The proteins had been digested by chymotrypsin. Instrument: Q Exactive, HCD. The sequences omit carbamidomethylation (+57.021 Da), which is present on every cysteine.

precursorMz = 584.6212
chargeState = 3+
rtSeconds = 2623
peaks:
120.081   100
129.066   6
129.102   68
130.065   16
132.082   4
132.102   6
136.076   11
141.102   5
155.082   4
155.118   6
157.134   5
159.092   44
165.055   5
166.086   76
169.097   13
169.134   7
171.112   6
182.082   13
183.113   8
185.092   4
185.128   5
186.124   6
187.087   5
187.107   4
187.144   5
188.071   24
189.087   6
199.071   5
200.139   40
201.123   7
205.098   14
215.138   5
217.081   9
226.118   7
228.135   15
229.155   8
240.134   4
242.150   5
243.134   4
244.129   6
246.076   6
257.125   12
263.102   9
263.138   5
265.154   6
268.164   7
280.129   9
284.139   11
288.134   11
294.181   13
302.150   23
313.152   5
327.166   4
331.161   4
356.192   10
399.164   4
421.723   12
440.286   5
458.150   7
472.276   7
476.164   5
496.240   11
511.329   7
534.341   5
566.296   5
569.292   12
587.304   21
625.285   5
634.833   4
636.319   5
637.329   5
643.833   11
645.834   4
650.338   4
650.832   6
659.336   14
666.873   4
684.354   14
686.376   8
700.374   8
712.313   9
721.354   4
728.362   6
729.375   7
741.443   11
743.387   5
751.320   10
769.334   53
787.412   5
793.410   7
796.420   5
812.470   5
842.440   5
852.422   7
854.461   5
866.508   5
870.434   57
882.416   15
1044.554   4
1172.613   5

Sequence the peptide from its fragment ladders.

The precursor sits at m/z 584.6212 with charge 3+, so the neutral mass is 1750.842 Da.

y fragments, read from the C-terminus, starting with one water and one proton (19.018):
y1 166.086: +147.068 = F
y2 294.181: +128.095 = K
y4 496.240: +202.059 = perhaps A + M, or D + S (order unknown)
y5 625.285: +129.045 = E
y6 712.313: +87.028 = S
y7 769.334: +57.021 = G
y8 882.416: +113.082 = L/I
Step from the last y ion to MH+: 869.43 = an unresolved gap

b ladder as read from the N-terminus, with a proton (1.007) as the base:
b? 472.276: +471.269 = an unresolved gap
b? 587.304: +115.028 = D
b? 684.354: +97.050 = P
b? 870.434: +186.080 = W

That gives <gap 471.269>DPWLGSE<gap 202.059>KF; these steps do not settle the rest. L is written for L/I.

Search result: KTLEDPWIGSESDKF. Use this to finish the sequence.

471.269: KTLE, 471.269 by calculation
202.059: SD, 202.059 by calculation
Total: 1750.841 Da calculated, 1750.842 Da from the precursor.

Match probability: 99%
Marked peaks: imm(F) (120.081), imm(W) (159.092), y1 (166.086), y2 (294.181), SDK-H2O internal (313.152), SDK internal (331.161), DPW internal (399.164), b4 (472.276), y4 (496.240), b5-H2O (569.292), b5 (587.304), y5 (625.285), b6 (684.354), y6 (712.313), y7-H2O (751.320), y7 (769.334), a7 (842.440), b7-H2O (852.422), b7 (870.434), y8 (882.416)